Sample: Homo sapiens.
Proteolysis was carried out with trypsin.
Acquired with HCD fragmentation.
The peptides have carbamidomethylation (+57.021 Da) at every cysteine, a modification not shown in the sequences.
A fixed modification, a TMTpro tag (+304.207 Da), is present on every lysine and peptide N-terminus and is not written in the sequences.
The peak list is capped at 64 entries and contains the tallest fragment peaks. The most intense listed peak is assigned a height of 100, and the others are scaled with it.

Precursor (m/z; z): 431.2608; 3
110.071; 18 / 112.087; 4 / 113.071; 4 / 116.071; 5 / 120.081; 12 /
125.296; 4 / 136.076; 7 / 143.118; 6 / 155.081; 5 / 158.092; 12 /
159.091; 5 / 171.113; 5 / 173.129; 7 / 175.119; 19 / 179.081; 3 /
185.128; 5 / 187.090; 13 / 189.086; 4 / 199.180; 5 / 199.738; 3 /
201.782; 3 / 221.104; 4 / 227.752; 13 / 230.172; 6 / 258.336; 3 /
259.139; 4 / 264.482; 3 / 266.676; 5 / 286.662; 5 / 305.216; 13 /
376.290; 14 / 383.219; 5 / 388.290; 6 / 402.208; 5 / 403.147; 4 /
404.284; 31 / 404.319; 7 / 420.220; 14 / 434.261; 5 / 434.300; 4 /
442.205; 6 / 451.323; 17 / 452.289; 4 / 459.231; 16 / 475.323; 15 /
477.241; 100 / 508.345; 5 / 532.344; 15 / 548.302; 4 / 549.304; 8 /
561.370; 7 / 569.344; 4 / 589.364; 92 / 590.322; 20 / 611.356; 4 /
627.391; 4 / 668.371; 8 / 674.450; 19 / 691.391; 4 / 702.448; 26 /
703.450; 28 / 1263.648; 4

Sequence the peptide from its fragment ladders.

Converting the precursor at m/z 431.2608 (3+) to neutral mass gives 1290.761 Da.

We read the y series from the C-terminus, starting from water plus a proton (19.018):
y1 175.119: +156.101 = R
y? 420.220: +245.101 = tentatively M + N, order unknown
y? 477.241: +57.021 = G
y? 590.322: +113.081 = L/I
Spacing between the final y ion and MH+: 701.45 = a stretch of undetermined residues

The b series goes from the N-terminus, and its starting value is a proton (1.007):
b1 404.284: +403.277 = V with the terminal +304.21
b2 475.323: +71.039 = A
b3 532.344: +57.021 = G
b4 589.364: +57.020 = G
b5 702.448: +113.084 = L/I

Combined: VAGGLLG[gap 245.101]R. These steps give only the mass of each gap. L = Leu or Ile.

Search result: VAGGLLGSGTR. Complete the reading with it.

SGT accounts for the 245.101 gap (calc. 245.101).
The peptide's calculated mass is 1290.758 Da.

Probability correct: 99%
Peak annotations:
y5 477.241
b4 589.364
b1 404.284
b5 702.448
y6 590.322
y1 175.119
a5 674.450
y5-H2O 459.231
b3 532.344
b2 475.323
a1 376.290
y4 420.220
whole tag 305.216
y1-NH3 158.092
a4 561.370
internal GL-CO 143.118
y4-H2O 402.208
y6-H2O²⁺ 286.662
internal GL 171.113
R-NH3 immonium 112.087
y2-NH3 259.139